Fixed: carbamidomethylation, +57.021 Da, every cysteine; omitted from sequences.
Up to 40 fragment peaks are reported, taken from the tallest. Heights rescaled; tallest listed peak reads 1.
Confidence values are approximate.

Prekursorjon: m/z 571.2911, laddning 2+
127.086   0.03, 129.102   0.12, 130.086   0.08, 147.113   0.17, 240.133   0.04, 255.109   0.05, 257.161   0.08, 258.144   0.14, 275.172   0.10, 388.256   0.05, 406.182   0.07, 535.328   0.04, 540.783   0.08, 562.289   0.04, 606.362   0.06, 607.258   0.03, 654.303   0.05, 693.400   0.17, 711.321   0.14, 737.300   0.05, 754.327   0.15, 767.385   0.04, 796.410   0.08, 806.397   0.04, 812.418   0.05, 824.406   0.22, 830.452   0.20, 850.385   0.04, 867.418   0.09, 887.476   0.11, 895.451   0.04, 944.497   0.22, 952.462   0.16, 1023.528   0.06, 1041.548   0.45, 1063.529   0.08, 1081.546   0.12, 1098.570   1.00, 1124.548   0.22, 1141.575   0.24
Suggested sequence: [+43.0058]-GPGGHSAFLQK (90%)
Mods: carbamylation on the N-terminus
Elemental formula: C50H76N16O15
Calculated monoisotopic mass: 1140.5676 Da
Mass error: +0.0 ppm
Intensity explained: 50%
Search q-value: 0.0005
Interpreted peaks: y1-H2O = 129.102; y1-NH3 = 130.086; y1 = 147.113; b3 = 255.109; y2-H2O = 257.161; y2-NH3 = 258.144; y2 = 275.172; y3 = 388.256; y4 = 535.328; parent-H2O 2+ = 562.289; y5 = 606.362; b7 = 607.258; y6 = 693.400; b8 = 754.327; y7 = 830.452; b9 = 867.418; y8 = 887.476; y9 = 944.497; y10 = 1041.548; parent = 1141.575

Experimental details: Species listed for the study: Spodoptera frugiperda and Trichoplusia ni. The proteins underwent trypsin digestion. These are deconvoluted peaks, so an ion of higher charge, the precursor included, can appear at its 1+ m/z.